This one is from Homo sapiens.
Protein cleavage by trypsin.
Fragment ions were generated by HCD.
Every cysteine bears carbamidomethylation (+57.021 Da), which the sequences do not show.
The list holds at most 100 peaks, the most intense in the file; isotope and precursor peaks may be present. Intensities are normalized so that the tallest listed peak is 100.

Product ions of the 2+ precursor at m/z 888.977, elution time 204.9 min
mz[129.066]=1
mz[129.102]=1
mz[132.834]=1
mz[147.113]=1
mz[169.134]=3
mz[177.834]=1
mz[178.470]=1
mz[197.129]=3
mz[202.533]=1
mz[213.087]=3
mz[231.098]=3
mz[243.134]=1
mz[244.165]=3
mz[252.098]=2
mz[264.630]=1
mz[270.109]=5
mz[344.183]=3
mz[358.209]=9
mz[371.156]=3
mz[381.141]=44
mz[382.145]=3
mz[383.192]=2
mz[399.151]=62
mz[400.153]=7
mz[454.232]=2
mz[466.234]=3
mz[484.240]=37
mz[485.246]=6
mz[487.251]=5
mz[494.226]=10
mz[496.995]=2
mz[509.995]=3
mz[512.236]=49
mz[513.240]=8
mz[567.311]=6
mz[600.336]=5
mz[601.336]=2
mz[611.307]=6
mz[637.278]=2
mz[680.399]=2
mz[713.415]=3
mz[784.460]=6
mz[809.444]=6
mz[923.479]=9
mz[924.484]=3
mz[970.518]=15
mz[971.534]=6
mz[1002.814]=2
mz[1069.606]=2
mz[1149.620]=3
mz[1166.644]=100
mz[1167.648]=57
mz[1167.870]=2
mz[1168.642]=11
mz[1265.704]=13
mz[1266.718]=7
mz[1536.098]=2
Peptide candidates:
- [Gln->pyro-Glu]-QGTEIVPVGEALLENPK (high)
Elemental formula: C79H129N19O27 | Cleavages seen: 12 of 16
Fragment annotation: 147.113 (y1), 244.165 (y2), 358.209 (y3), 487.251 (y4), 600.336 (y5), 713.415 (y6), 784.460 (y7), 970.518 (y9), 1166.644 (y11), 1265.704 (y12), 270.109 (b3), 399.151 (b4), 512.236 (b5), 611.307 (b6), 129.102 (y1-H2O), 1149.620 (y11-NH3), 252.098 (b3-H2O), 381.141 (b4-H2O), 494.226 (b5-H2O), 371.156 (a4), 484.240 (a5), 169.134 (int VP-CO), 197.129 (int VP), 213.087 (int TE-H2O), 231.098 (int TE), 243.134 (int EI), 344.183 (int TEI), 383.192 (int PVGE), 454.232 (int LENP), 567.311 (int PVGEAL), 382.145 (b4-H2O 13C), 400.153 (b4 13C), 485.246 (a5 13C), 513.240 (b5 13C), 601.336 (y5 13C), 1167.648 (y11 13C), 1168.642 (y11 13C2), 1266.718 (y12 13C)